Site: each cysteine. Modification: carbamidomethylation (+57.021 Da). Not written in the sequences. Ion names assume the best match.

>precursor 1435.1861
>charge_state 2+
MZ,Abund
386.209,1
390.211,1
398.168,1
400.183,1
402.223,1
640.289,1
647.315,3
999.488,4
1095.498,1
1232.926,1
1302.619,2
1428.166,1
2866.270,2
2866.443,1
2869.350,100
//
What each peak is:
mz,ion
999.488,y8
390.211,b3 +FNK
647.315,b5 +EQ
2869.350,prec
Potential peptides: {"FNKEQQNAFYEILNMPNLNEEQR": "60%"}

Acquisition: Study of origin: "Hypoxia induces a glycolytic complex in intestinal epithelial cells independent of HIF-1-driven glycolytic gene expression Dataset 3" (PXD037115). Organism of origin: Homo sapiens. The study asks how hypoxia promotes glycolysis beyond HIF-1-driven transcription of glycolytic enzymes. Rate-limiting glycolytic enzymes were immunoprecipitated from Caco-2 intestinal epithelial cells kept in normoxia or hypoxia (1% O2), and their interactomes were analysed by mass spectrometry. Sample conditions: strain: Caco-2; material: cells. The proteins had been digested by trypsin. These spectra were measured on Q Exactive. Charge deconvolution was applied to those fragments whose charge was readable.